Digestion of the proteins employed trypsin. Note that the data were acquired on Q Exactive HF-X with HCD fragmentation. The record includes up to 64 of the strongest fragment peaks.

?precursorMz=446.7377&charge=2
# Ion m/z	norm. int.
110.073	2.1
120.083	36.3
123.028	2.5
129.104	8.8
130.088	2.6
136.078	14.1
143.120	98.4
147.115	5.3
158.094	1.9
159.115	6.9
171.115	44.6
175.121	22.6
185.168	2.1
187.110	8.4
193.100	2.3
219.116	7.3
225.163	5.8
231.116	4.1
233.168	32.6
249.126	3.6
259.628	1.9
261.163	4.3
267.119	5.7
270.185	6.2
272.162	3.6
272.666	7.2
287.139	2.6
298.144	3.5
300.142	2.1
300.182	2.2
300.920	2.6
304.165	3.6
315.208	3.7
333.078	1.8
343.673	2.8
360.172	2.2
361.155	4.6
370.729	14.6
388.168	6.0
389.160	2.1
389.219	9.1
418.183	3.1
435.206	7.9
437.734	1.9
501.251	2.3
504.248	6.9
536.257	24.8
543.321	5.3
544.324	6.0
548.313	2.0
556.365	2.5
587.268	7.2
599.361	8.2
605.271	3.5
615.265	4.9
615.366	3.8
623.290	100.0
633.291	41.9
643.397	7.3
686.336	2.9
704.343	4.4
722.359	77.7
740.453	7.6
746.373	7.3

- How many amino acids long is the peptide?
  The peptide has 8 residues.

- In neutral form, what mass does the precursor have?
  In daltons, 891.461, from (m/z − 1.00728) × 2.

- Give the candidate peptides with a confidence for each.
  GIVSTMER, firm, 99%

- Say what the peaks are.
  143.120 a2
158.094 y1-NH3
159.115 internal-VS-CO
171.115 b2
175.121 y1
187.110 internal-VS
259.628 y4-H2O++
270.185 b3
287.139 y2-NH3
304.165 y2
418.183 y3-NH3
435.206 y3
437.734 precursor-H2O++
536.257 y4
623.290 y5
704.343 y6-H2O
722.359 y6

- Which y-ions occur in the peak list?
  y1, y2, y3, y4, y5 and y6.

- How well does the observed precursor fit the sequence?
  From the calculated m/z, 446.7315, an error of +13.9 ppm follows.